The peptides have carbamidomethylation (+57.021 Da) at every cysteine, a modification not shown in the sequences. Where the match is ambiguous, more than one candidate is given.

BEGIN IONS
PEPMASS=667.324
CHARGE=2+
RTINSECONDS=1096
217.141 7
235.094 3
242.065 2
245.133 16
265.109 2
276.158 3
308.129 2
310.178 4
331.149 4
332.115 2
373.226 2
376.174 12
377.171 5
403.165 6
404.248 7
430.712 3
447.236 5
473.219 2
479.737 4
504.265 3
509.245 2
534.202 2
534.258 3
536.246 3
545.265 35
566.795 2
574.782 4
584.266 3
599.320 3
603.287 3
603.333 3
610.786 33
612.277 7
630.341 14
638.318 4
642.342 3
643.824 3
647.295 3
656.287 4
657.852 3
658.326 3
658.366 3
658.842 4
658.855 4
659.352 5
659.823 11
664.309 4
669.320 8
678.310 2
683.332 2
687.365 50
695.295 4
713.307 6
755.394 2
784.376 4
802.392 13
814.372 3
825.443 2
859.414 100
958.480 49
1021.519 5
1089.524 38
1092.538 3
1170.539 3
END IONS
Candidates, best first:
1. LMMVGDGPEKEK (confidence 0.99)
Modified residues: none
Elemental formula: C56H96N14O19S2
Calculated monoisotopic mass: 1332.6418 Da
Intensity explained: 70%
Cleavages seen: 9 of 11
Residues whose order the peaks leave open: P8-E9, E11-K12
Peak labels: 276.158 -> y(2), 404.248 -> y(3), 630.341 -> y(5), 687.365 -> y(6), 802.392 -> y(7), 859.414 -> y(8), 958.480 -> y(9), 479.737 -> y(9)²⁺, 1089.524 -> y(10), 545.265 -> y(10)²⁺, 610.786 -> y(11)²⁺, 245.133 -> b(2), 376.174 -> b(3), 647.295 -> b(6), 784.376 -> y(7)-H2O, 658.326 -> precursor-H2O²⁺, 403.165 -> int. MVGD

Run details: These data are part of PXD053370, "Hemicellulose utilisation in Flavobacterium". In terms of species, the sample is from Flavobacterium sp. F52. Experimental condition: strain: DSM2064 (UW101); material: whole cells; medium: minimal A medium with xyloglucan. The proteins underwent trypsin digestion. The mass spectrometer used for acquisition was Orbitrap Fusion.